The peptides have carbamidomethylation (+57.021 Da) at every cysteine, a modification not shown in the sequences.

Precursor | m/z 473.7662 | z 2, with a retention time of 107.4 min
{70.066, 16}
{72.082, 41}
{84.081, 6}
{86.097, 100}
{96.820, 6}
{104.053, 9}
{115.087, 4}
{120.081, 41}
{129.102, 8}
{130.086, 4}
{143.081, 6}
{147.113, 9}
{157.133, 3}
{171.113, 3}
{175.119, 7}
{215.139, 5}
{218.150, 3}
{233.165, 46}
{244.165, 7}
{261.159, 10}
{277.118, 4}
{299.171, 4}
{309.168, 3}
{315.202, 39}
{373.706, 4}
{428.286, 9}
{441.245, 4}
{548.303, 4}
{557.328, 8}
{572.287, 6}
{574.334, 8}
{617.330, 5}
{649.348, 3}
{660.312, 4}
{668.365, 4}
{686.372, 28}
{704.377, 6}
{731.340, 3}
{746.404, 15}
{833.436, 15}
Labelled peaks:
- imm. L/I, 86.10
- a2, 233.17
- imm. F, 120.08
- y3, 315.20
- y6, 686.37
- imm. P, 70.07
- y7, 833.44
- b2, 261.16
- y1, 147.11
- y4, 428.29
- y5, 557.33
- y1-H2O, 129.10
- imm. K-NH3, 84.08
- y6-H2O, 668.37
- internal-FE, 277.12
- y1-NH3, 130.09
- y2, 218.15
Proposed sequence: LFEELPAK (secure, 99%)
Modifications: none | Formula: C45H71N9O13 | Calculated monoisotopic mass: 945.5171 Da | Matched intensity: 69% | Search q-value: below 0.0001 | Measured neutral mass: 945.518 Da
Likely also present: AAALNMVPTTTGAAK/3 at m/z 472.92, with b2 143.08, b5 441.25, y6 548.30, b6 572.29, y7 649.35, y8 746.40

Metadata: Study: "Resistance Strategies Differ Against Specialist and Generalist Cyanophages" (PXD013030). Sample details: organism: Synechococcus; treatment: uninfected. Protease used: trypsin. Acquired on Q Exactive with HCD.